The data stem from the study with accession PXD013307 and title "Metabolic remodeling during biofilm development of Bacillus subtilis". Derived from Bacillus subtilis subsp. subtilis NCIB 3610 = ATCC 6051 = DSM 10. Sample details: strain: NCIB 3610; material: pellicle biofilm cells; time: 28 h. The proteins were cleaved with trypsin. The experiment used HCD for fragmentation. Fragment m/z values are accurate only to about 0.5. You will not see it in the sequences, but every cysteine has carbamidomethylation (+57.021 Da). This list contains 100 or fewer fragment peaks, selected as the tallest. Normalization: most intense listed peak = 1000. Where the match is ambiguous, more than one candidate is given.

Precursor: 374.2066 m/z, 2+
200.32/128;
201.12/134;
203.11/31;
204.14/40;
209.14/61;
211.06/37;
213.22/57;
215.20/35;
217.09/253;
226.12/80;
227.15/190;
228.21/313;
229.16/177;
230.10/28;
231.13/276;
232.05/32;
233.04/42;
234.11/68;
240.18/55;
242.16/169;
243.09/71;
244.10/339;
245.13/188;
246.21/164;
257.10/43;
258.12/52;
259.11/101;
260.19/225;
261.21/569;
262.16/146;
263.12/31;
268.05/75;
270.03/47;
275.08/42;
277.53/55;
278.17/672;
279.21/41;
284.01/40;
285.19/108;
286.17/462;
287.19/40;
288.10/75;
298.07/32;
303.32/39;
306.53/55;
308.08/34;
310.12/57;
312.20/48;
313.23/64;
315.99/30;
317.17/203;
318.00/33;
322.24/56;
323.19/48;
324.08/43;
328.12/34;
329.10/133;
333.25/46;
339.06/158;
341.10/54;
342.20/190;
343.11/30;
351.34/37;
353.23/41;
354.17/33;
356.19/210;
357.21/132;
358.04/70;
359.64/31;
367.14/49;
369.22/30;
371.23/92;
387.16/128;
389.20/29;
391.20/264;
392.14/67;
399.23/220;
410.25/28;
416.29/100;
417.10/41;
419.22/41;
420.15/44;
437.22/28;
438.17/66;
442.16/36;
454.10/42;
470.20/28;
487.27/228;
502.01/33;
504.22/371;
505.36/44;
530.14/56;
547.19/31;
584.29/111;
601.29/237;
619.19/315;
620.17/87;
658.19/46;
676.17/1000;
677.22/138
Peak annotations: 278.17 (y2 +MK) | 391.20 (y3 +L) | 504.22 (y4 +L) | 619.19 (y5 +D) | 676.17 (y6 +G) | 244.10 (b3 +AGD) | 470.20 (b5 +LL) | 601.29 (b6 +M) | 260.19 (y2-H2O) | 487.27 (y4-NH3) | 226.12 (b3-H2O) | 339.06 (b4-H2O or y6++) | 392.14 (y3 M+1) | 505.36 (y4 M+1) | 620.17 (y5 M+1) | 677.22 (y6 M+1)
Best match: AGDLLMK (prob. 99%)
Error: -1.4 ppm
Bond coverage: 6 of 6
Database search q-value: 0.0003
Protein's organism: Bacillus subtilis
Order not fixed by the main ion series: none